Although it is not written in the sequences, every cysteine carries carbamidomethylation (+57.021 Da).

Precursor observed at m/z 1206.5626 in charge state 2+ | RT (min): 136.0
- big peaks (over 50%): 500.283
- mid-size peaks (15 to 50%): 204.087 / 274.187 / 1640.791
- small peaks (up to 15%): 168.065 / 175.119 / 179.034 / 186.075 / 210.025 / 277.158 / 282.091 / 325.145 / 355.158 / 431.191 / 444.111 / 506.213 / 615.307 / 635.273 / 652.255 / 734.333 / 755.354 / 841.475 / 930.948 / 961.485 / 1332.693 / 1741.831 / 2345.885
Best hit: GSFTMFTPSNEAWDLLDPEVR - fairly confident, 90%
Error: +0.1 ppm
Explained intensity: 63%
Bonds covered: 7 of 20
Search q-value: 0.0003
Source protein: Periostin isoform X1 (postna, A0ABM3CHZ7)
Taxon: Salmo salar
Neutral mass: 2411.111 Da
Order not fixed by the main ion series: G1-F6, P8-D14, P18-E19
Ions assigned:
mz,ion
175.119,y1
274.187,y2
500.283,y4
506.213,b5-H2O
615.307,y5
841.475,y7
1640.791,y14
1741.831,y15

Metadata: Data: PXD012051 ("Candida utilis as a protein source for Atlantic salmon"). Sample from Salmo salar. The sample: material: blood plasma. Digested with trypsin. Spectra were acquired on Q Exactive.